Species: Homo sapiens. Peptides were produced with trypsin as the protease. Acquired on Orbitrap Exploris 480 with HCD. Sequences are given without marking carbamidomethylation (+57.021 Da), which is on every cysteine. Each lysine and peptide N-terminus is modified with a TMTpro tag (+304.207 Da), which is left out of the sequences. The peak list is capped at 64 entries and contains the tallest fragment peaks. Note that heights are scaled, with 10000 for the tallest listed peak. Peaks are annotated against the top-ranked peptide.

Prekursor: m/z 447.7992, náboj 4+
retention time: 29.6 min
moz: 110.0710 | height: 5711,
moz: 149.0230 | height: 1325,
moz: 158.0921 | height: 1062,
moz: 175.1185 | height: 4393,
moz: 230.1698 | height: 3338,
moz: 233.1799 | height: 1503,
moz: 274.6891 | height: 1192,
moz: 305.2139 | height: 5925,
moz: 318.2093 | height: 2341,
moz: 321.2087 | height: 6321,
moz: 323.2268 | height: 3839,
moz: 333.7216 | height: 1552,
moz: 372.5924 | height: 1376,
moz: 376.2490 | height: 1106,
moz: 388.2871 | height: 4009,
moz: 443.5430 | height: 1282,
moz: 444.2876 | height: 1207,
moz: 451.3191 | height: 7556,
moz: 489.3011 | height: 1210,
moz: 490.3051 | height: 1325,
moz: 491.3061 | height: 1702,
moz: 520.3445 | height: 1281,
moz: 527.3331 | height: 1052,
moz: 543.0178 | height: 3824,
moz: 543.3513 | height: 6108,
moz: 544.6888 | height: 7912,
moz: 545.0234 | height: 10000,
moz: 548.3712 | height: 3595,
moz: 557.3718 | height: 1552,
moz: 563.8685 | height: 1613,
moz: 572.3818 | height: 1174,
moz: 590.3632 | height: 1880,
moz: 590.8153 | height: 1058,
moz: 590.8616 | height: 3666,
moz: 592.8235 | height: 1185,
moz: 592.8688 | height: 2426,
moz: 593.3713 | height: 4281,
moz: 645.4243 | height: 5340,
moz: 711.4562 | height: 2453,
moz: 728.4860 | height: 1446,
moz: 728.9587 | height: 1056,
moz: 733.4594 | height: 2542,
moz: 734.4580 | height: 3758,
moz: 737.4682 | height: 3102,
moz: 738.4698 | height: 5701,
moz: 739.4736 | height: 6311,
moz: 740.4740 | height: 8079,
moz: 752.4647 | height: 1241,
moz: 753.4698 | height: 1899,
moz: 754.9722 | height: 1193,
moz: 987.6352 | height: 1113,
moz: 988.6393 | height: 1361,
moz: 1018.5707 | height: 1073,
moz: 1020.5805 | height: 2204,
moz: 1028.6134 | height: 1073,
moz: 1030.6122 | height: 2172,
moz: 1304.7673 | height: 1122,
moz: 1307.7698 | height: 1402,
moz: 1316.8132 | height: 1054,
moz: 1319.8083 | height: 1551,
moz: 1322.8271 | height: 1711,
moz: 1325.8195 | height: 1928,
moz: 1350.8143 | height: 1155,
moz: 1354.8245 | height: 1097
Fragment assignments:
- 451.3191: y1 +K
- 548.3712: y2 +P
- 274.6891: y2 2+
- 645.4243: y3 +P
- 711.4562: b3 +RLH
- 572.3818: b4 2+ +K
- 557.3718: b2-NH3
- 563.8685: b4-NH3 2+
- 443.5430: precursor-NH3 4+
- 110.0710: H immonium
- 305.2139: whole tag
Peptide candidates:
  RLHKPPK (prob. 0.95)
Modifications: only the fixed ones
Monoisotopic mass: 1787.1715 Da
Error: -2.1 ppm
Share of listed intensity explained: 21%
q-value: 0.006
Source protein: Alpha-actinin-1 (ACTN1, P12814)
Neutral mass: 1787.168 Da
Order not fixed by the main ion series: R1-H3